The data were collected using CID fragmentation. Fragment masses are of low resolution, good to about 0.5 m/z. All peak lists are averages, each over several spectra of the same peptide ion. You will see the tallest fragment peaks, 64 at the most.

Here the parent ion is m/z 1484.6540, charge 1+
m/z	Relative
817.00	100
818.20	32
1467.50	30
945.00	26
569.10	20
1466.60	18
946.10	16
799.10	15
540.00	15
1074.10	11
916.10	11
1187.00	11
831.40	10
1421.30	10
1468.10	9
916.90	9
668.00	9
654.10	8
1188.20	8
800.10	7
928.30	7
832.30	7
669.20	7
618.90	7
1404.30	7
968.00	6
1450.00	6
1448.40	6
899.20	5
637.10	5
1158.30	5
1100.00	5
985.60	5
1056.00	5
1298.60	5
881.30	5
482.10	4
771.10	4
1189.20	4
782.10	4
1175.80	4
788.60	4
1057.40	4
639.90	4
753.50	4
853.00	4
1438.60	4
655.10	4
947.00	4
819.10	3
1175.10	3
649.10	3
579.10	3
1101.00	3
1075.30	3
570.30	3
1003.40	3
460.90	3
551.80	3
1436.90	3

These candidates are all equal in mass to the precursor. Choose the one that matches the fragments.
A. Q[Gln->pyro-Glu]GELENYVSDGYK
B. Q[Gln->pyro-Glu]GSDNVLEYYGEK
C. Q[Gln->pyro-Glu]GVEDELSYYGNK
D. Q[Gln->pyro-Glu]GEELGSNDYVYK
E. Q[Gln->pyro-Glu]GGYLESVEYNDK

Q[Gln->pyro-Glu]GELENYVSDGYK, option A.

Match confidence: very high
Fragment matches: 817.00 -> b7, 1467.50 -> parent-NH3, 945.00 -> y8, 569.10 -> y5, 1466.60 -> parent-H2O, 946.10 -> y8 M+1, 799.10 -> b7-H2O, 540.00 -> b5, 1074.10 -> y9, 916.10 -> b8, 668.00 -> y6, 654.10 -> b6, 800.10 -> b7-H2O M+1, 655.10 -> b6 M+1